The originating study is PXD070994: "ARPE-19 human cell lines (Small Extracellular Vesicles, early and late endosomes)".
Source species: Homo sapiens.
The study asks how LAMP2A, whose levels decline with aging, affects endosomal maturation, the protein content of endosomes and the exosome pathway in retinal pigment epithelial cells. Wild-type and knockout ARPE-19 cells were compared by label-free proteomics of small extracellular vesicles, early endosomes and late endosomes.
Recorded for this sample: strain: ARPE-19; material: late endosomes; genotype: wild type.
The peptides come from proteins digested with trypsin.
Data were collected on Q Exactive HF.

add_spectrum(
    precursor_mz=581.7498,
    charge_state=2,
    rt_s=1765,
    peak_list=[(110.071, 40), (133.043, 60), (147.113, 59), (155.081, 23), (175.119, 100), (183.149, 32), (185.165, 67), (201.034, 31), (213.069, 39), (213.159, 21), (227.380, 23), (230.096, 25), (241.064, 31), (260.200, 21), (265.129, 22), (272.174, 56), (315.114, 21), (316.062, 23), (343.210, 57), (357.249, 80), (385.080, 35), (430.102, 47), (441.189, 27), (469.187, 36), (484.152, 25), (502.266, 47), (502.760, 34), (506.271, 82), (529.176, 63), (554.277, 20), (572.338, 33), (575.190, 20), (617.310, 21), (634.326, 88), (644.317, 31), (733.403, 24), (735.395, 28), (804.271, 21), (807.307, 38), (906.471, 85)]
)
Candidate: C(+39.99)GDNVQYAPR
Conf.: likely
Observed mass: 1161.485 Da
Peak annotations: 175.12: y1 | 201.03: b2 | 272.17: y2 | 316.06: b3 | 343.21: y3 | 430.10: b4 | 506.27: y4 | 529.18: b5 | 617.31: y5-NH3 | 634.33: y5 | 733.40: y6